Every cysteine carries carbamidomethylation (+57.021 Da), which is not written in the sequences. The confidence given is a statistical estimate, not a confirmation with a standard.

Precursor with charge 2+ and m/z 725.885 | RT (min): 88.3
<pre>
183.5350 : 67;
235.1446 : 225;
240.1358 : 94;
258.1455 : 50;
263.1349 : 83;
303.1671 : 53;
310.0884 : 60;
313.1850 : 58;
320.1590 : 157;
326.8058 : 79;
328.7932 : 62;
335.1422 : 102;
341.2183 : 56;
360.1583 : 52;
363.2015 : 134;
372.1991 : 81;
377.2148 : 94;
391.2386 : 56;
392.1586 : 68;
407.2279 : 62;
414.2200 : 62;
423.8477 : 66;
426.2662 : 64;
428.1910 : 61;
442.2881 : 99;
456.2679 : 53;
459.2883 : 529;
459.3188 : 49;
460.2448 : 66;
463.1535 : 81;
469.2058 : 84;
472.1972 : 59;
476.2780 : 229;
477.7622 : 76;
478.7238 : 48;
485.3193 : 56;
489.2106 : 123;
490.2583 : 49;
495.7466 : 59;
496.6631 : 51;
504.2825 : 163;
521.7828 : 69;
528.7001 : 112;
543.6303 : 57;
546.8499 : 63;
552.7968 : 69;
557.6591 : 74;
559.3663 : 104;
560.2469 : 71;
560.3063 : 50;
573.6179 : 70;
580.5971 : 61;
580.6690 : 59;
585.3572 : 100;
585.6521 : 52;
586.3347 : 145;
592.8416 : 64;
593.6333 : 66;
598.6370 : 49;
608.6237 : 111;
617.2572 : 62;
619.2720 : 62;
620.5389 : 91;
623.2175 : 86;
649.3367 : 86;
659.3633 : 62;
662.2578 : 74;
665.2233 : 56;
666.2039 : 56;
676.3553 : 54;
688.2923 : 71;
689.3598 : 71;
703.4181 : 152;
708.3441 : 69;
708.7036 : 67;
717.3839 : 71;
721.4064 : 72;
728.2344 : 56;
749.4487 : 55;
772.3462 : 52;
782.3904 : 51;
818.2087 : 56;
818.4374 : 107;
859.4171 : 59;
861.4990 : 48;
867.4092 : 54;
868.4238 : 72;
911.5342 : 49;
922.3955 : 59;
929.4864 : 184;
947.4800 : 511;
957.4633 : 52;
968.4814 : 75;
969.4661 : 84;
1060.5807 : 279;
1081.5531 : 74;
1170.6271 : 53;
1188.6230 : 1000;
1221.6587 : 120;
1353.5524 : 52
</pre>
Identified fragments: 459.2883: y4, 703.4181: y6 +ML, 818.4374: y7 +D, 947.4800: y8 +E, 1060.5807: y9 +L, 1188.6230: y11 +GA, 263.1349: b2 +YV, 320.1590: b3 +G, 504.2825: b5 +AL, 929.4864: y8-H2O, 521.7828: y9-H2O++, 1170.6271: y11-H2O, 235.1446: a2, 717.3839: p-NH3++, 313.1850: int LQA, 341.2183: int VGAL, 360.1583: int DML, 426.2662: int LQAL
Sequence: YVGALEDMLQALK [99%]
Modifications: none; Formula: C65H107N15O20S; Explained intensity: 39%; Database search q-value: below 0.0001; Source protein: Vesicle transport protein USE1 (USE1, F6QDZ3); Residues: 72-84; Species: Bos taurus; Neutral mass: 1449.755 Da; Order not fixed by the main ion series: Y1-V2, M8-L9, Q10-K13

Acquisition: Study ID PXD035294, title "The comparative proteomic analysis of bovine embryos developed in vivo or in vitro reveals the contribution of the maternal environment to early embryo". The biological source of the sample is Bos taurus. The study compares the proteome of bovine embryos developed in vivo (recovered from superovulated, inseminated donors) with embryos produced in vitro, to assess the maternal contribution to early development. Pools of 4 grade-1 embryos at five stages (4-6 cell, 8-12 cell, morula, compact morula, blastocyst) were analysed by label-free quantitative nanoLC-MS/MS, with 3-4 pools per origin and stage. Sample details: material: pool of 4 embryos; time: 4-6 cell stage. The proteins had been digested by trypsin. Instrument: timsTOF.